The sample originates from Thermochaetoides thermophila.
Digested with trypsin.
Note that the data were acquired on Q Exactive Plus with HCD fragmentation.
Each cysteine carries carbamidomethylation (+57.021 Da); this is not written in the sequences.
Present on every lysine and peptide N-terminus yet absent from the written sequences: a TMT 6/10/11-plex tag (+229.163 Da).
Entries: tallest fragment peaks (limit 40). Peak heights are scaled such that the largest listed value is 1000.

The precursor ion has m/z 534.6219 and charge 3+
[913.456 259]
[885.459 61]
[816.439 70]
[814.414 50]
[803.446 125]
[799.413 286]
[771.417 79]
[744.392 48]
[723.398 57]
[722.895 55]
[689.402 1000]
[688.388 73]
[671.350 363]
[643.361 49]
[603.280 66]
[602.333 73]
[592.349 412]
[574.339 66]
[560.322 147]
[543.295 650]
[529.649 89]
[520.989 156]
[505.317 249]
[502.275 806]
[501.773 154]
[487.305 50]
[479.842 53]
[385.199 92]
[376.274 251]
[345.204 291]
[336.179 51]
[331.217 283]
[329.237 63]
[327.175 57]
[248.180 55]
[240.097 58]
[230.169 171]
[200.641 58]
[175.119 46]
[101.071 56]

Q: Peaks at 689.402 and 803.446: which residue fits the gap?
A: Gap of 114.044 observed, consistent with residue mass 114.043 for asparagine (N).

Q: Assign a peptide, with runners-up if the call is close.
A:
1) TPDQQNPSEK: secure, 99%

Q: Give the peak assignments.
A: 101.07 -> imm. Q, 230.17 -> tag ion, 331.22 -> b1, 345.20 -> y4^2, 376.27 -> y1, 487.31 -> y2-H2O, 505.32 -> y2, 543.30 -> b3, 574.34 -> y3-H2O, 592.35 -> y3, 643.36 -> a4, 671.35 -> b4, 689.40 -> y4, 771.42 -> a5, 799.41 -> b5, 803.45 -> y5, 885.46 -> a6, 913.46 -> b6

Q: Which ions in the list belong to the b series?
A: b1, b3, b4, b5 and b6.

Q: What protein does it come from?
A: Calcium-transporting ATPase (CTHT_0042900, G0SAN4, Chaetomium thermophilum), residues 610 to 619.

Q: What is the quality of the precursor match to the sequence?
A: The m/z should be 534.6227 in theory, so the error is -1.5 ppm.

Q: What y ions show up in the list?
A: y1, y2, y3, y4 and y5.